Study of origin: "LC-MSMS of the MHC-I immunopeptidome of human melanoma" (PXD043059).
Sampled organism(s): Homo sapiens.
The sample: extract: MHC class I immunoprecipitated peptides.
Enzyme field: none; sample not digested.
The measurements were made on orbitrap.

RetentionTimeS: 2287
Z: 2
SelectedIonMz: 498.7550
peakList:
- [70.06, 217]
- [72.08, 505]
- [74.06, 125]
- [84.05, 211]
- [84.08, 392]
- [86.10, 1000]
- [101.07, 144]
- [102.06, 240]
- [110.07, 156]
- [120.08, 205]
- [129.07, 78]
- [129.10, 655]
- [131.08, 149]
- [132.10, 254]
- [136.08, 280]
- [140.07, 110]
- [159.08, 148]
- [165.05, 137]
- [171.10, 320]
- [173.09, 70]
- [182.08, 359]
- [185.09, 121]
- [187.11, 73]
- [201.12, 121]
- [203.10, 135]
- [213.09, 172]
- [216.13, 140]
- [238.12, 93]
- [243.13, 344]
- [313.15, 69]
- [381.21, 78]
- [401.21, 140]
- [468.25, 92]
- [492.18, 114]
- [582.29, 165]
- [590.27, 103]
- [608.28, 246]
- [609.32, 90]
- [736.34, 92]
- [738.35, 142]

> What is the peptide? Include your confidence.
- ETALNSKAY	high

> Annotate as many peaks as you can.
86.10 -> imm. L/I | 84.08 -> imm. K-NH3 | 182.08 -> y(1) | 136.08 -> imm. Y | 102.06 -> a(1) | 84.05 -> imm. E-H2O | 213.09 -> b(2)-H2O | 582.29 -> y(5) | 401.21 -> internal NSKA | 203.10 -> a(2) | 74.06 -> imm. T | 468.25 -> y(4) | 381.21 -> y(3)

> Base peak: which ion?
The annotation at m/z 86.10 is imm. L/I, which stands for the immonium ion of leucine or isoleucine.

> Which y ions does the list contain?
y1, y3, y4 and y5.

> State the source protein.
SWI/SNF-related matrix-associated actin-dependent regulator of chromatin subfamily A member 2 (SMARCA2, P51531), residues 407 to 415.